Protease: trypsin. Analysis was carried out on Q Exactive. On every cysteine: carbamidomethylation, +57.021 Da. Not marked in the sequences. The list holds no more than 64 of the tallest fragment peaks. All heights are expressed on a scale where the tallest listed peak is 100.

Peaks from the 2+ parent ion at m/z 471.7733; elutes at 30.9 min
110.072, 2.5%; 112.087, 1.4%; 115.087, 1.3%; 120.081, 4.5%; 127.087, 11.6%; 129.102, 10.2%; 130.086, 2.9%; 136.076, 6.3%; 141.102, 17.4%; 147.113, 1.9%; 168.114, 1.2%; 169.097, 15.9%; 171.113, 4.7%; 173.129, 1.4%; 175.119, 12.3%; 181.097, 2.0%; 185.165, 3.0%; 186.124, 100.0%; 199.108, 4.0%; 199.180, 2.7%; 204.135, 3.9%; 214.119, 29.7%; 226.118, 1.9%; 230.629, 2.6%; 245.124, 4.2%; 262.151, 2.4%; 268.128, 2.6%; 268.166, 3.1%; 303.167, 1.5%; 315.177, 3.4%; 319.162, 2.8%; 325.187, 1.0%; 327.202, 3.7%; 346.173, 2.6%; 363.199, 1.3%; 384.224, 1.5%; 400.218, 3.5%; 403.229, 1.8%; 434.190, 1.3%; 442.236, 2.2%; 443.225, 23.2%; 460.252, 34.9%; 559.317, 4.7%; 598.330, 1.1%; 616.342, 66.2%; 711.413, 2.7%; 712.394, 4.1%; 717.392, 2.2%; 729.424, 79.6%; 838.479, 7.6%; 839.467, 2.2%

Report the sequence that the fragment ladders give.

Precursor record: m/z 471.7733 | charge 2+ | neutral mass 941.532 Da.

y-ion ladder, read starting at the C-terminus, from H2O plus a proton (19.018):
y1 175.119: +156.101 = R
y2 262.151: +87.032 = S
y3 363.199: +101.048 = T
y4 460.252: +97.053 = P
y5 559.317: +99.065 = V
y6 616.342: +57.025 = G
y7 729.424: +113.082 = L/I
Step from the final y ion to the whole peptide (MH+): 213.12 = maybe G + R, or N + V; order not shown

b ladder, read from the N-terminal end, beginning with a proton (1.007):
b2 214.119: +213.112 = maybe G + R, or N + V; order not shown
b3 327.202: +113.083 = L/I
b4 384.224: +57.022 = G

So far the sequence reads (213.112 Da)LGVPTSR, with masses in place of the unread parts. I and L are not distinguished.

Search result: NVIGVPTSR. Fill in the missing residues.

213.112 Da is NV, whose residues add up to 213.111.
Total: 941.529 Da calculated, 941.532 Da from the precursor.

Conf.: 99%
Marked peaks:
- imm. R-NH3, 112.09
- IG internal, 171.11
- y1, 175.12
- PT-H2O internal, 181.10
- a2, 186.12
- PT internal, 199.11
- b2, 214.12
- y4++, 230.63
- y2-NH3, 245.12
- y2, 262.15
- b3, 327.20
- y3-NH3, 346.17
- y3, 363.20
- b4, 384.22
- y4-H2O, 442.24
- y4-NH3, 443.23
- y4, 460.25
- y5, 559.32
- y6-H2O, 598.33
- y6, 616.34
- y7-H2O, 711.41
- y7-NH3, 712.39
- y7, 729.42